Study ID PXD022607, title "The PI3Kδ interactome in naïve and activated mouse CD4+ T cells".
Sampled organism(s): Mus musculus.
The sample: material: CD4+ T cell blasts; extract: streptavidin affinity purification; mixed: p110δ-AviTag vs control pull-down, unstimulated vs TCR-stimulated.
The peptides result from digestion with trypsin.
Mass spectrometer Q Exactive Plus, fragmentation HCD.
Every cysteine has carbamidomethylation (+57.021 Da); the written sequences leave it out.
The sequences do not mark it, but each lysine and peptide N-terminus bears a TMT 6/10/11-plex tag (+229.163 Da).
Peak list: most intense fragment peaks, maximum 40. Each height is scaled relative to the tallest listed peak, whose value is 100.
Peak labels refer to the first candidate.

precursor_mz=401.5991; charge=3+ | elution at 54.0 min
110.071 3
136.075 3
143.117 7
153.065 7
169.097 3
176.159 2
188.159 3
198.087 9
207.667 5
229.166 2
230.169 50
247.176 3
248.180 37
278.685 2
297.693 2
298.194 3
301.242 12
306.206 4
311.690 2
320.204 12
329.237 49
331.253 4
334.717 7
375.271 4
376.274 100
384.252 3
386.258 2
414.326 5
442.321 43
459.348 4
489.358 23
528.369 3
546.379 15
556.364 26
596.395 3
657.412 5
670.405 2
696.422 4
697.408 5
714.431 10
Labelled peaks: whole tag 230.169 | a1 301.242 | b1 329.237 | y1 376.274 | a2 414.326 | b2 442.321 | y2 489.358 | a3 528.369 | y3 546.379 | b3 556.364 | b4 657.412 | b5-H2O 696.422 | b5-NH3 697.408 | b5 714.431
Sequences that fit:
#1 VINTGIK - 0.99
Molecular formula: C49[13C]8H101N11[15N]2O14
Theoretical neutral mass: 1201.7800 Da
Backbone bonds with an ion: 6 of 6
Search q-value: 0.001
From protein: RNA cytosine C(5)-methyltransferase NSUN2 (Nsun2, Q1HFZ0)
Location: 579-585
Protein's organism: Mus musculus